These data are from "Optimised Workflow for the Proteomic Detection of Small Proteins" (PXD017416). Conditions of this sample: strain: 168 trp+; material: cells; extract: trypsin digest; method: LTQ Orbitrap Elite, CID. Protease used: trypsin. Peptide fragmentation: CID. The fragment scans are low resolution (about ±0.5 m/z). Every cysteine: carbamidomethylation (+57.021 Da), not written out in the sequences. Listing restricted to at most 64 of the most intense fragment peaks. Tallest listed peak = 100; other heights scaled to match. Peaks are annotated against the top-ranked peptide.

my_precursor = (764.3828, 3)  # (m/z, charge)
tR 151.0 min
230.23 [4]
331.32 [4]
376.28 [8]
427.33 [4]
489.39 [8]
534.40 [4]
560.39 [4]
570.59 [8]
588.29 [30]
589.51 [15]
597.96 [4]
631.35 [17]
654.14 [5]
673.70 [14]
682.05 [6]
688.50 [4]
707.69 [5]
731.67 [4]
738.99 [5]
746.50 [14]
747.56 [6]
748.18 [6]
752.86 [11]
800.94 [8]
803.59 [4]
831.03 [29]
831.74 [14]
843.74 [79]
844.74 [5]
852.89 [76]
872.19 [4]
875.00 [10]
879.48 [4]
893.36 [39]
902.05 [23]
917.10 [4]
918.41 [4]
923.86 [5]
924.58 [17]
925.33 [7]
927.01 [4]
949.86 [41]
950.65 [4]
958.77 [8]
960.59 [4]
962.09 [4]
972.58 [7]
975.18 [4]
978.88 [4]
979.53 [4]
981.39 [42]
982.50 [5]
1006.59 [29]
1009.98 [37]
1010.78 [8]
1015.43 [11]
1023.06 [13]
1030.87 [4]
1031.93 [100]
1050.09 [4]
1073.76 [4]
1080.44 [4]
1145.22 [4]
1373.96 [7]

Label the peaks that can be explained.
230.23 = y2 +PN | 331.32 = y3 +T | 631.35 = y5 +WN | 852.89 = y14²⁺ | 902.05 = y15²⁺ +V | 958.77 = y16²⁺ +L | 1015.43 = y17²⁺ +I | 376.28 = b3 +FDI | 489.39 = b4 +L | 831.03 = b14²⁺ | 981.39 = b16²⁺ +WN | 1031.93 = b17²⁺ +T | 427.33 = y4-H2O | 843.74 = y14-H2O²⁺ | 588.29 = b10²⁺ or b5

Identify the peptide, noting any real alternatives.
FDILVPITEFDRDVWNTPN
Reliability: 0.99

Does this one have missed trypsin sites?
Missed sites: 1, after R12.

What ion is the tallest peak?
Peak m/z 1031.93 -> b17²⁺: the first 17 residues (FDILVPITEFDRDVWNT), charge 2+.